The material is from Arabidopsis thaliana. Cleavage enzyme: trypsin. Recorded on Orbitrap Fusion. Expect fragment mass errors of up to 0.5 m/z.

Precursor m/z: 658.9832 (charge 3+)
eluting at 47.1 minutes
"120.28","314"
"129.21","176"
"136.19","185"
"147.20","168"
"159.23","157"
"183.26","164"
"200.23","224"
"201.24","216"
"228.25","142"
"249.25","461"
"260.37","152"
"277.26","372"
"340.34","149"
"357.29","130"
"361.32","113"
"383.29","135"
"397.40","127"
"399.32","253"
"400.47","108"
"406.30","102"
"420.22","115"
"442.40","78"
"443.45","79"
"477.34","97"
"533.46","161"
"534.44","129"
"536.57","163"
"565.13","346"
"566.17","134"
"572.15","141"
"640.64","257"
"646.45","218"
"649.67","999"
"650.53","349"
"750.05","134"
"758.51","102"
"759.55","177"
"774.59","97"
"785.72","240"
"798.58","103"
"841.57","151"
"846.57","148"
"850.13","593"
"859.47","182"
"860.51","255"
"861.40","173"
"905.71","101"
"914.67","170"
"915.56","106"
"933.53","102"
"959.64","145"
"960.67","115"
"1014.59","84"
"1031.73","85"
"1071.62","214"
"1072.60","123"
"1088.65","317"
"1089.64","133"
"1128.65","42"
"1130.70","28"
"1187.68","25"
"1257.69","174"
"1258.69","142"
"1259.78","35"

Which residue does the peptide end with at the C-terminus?
Lysine, i.e. K.

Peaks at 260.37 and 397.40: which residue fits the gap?
Peak-to-peak difference 137.03; matches histidine (H), residue mass 137.06.

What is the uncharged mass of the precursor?
1973.928 Da. Working: subtract the proton mass 1.00728 from the m/z, then multiply by 3.

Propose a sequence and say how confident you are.
FEEALQWGSETYHHLK
Estimated confidence: 99%

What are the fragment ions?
[(120.28, "imm(F)"), (129.21, "y1-H2O"), (136.19, "imm(Y)"), (147.20, "y1"), (159.23, "imm(W)"), (249.25, "a2"), (260.37, "y2"), (277.26, "b2"), (397.40, "y3"), (406.30, "b3"), (420.22, "y10^3+"), (477.34, "b4"), (536.57, "y9^2+"), (750.05, "y12^2+"), (785.72, "y13^2+"), (798.58, "y6"), (850.13, "y14^2+"), (914.67, "y15^2+"), (1014.59, "y8"), (1071.62, "y9"), (1072.60, "y9 isotope"), (1257.69, "y10"), (1258.69, "y10 isotope")]

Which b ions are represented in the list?
b2, b3 and b4.